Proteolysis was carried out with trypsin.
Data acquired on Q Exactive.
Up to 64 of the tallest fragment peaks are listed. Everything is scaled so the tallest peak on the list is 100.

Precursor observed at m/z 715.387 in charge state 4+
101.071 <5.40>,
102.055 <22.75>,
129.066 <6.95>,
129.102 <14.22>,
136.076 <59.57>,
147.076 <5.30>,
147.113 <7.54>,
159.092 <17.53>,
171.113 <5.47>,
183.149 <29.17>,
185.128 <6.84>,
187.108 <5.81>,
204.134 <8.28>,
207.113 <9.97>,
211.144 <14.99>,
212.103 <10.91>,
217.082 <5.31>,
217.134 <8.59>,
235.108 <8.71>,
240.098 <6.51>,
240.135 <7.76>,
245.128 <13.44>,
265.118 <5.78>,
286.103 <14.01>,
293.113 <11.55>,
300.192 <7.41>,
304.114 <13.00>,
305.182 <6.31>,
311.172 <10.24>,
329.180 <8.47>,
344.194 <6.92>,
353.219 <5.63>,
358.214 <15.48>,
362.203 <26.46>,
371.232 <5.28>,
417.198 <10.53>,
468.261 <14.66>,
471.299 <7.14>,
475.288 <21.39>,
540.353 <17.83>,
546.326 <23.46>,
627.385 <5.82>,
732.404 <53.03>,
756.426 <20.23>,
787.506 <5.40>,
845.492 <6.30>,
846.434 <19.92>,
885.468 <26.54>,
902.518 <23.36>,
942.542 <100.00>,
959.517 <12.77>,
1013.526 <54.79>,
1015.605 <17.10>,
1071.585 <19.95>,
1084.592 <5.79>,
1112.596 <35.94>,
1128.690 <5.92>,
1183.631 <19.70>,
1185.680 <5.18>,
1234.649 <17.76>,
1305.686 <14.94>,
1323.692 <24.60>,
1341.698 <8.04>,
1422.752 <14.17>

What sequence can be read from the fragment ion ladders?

Precursor neutral mass is 2857.519 Da (m/z 715.387, charge state 4+).

y fragments, read from the C-terminus, starting with one water and one proton (19.018):
y1 147.113: +128.095 = K
y2 204.134: +57.021 = G
y3 305.182: +101.048 = T
y4 362.203: +57.021 = G
y5 475.288: +113.085 = L/I
y6 546.326: +71.038 = A
y7 732.404: +186.078 = W
y8 845.492: +113.088 = L/I
y9 942.542: +97.050 = P
y10 1071.585: +129.043 = E
y11 1234.649: +163.064 = Y
y12 1305.686: +71.037 = A
From: last y ion; to: whole peptide (MH+); difference: 1552.84 = a stretch that the mass alone does not identify

b ions read from the N-terminal end; the starting point is a proton (1.007):
b ion 540.353: +539.346 = a stretch that the mass alone does not identify
b ion 627.385: +87.032 = S
b ion 756.426: +129.041 = E
b ion 885.468: +129.042 = E
b ion 1013.526: +128.058 = Q
b ion 1112.596: +99.070 = V
b ion 1183.631: +71.035 = A
b ion 1341.698: +158.067 = possibly A + S, or G + T

From b 1341.698, y 1305.686 and the neutral mass: 212.15 = possibly L/I + V

Putting the steps together: [539.346]SEEQVA[158.067][212.15]AYEPLWALGTGK. This is not a full sequence. Read L as L or I.

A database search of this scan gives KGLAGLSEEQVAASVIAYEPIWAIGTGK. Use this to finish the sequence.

The gap of 539.346 is KGLAGL, calculated 539.343.
The gap of 158.067 is AS, calculated 158.069.
The gap of 212.15 is VI, calculated 212.152.
Whole peptide: calculated 2857.523 Da, measured 2857.519.

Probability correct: 99%
Ion assignments: y1 147.113 | y2 204.134 | y3 305.182 | y4 362.203 | y5 475.288 | y6 546.326 | y7 732.404 | y8 845.492 | y9 942.542 | y10 1071.585 | y11 1234.649 | y12 1305.686 | b6 540.353 | b7 627.385 | b8 756.426 | b9 885.468 | b10 1013.526 | b11 1112.596 | b12 1183.631 | b14 1341.698 | y1-H2O 129.102 | y2-NH3 187.108 | y4-H2O 344.194 | b4-NH3 353.219 | b14-H2O 1323.692 | b15-H2O 1422.752 | internal AG 129.066 | internal GL 171.113 | internal PI-CO 183.149 | internal LA 185.128 | internal AY-CO 207.113 | internal PI 211.144 | internal SE 217.082 | internal AY 235.108 | internal YE-CO 265.118 | internal YE 293.113 | internal SVI 300.192 | internal AGLS 329.180 | internal ASVI 371.232 | internal PIWA 468.261 | immonium Q 101.071 | immonium E 102.055 | immonium Y 136.076 | immonium W 159.092